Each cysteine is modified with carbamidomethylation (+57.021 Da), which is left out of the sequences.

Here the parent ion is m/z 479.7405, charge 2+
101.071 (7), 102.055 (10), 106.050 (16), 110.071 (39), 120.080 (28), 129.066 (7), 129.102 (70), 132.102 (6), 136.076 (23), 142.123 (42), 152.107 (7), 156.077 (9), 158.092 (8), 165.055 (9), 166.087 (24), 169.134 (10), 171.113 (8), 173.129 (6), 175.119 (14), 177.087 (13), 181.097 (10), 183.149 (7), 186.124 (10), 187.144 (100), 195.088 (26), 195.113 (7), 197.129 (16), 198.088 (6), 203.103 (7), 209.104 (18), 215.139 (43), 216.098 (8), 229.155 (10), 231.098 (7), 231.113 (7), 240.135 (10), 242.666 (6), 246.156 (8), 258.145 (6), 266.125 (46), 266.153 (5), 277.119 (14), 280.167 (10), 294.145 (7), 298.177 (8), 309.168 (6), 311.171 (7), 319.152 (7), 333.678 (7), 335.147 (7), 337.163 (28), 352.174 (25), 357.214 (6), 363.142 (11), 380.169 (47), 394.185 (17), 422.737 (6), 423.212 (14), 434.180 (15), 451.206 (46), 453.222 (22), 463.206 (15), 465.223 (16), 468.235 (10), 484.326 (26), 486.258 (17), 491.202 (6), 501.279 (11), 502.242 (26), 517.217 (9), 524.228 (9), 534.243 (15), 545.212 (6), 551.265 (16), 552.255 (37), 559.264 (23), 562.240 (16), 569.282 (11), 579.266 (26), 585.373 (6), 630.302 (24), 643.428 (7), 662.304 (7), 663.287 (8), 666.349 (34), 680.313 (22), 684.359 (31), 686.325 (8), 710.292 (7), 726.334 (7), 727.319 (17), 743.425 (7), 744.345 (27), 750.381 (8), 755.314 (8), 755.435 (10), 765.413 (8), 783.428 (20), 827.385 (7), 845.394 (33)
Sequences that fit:
- ITNAGHAQF (99%)
Elemental formula: C42H63N13O13 | Monoisotopic mass: 957.4668 Da | Precursor error: -0.4 ppm | Explained intensity: 36% | Bond coverage: 7 of 8 | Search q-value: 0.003 | From protein: Short/branched chain specific acyl-CoA dehydrogenase, mitochondrial (acdh-3, O44549) | Location: 191-199 | Measured neutral mass: 957.466 Da
Peaks accounted for: 101.071 [imm. Q] | 110.071 [imm. H] | 120.080 [imm. F] | 166.087 [y1] | 187.144 [a2] | 197.129 [b2-H2O] | 215.139 [b2] | 266.125 [int. AGH] | 277.119 [y2-NH3] | 294.145 [y2] | 311.171 [b3-H2O] | 337.163 [int. HAQ] | 380.169 [int. NAGH] | 394.185 [int. GHAQ] | 502.242 [y4] | 559.264 [y5] | 630.302 [y6] | 727.319 [y7-NH3] | 744.345 [y7] | 827.385 [y8-H2O] | 845.394 [y8]

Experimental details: The origin of the sample is Caenorhabditis elegans. Conditions of this sample: strain: syp-4::ha(ie29); gfp::cosa-1(meIs8); genotype: HA-tagged SYP-4, GFP-tagged COSA-1; material: meiotic nuclei from germline; time: young adult (48 hours after L1); medium: peptone-enriched nematode growth medium with E. coli OP50; treatment: bait: anti-HA antibody (SYP-4::HA); extract: anti-HA immunoprecipitation, in-gel digestion. The digest was prepared with chymotrypsin.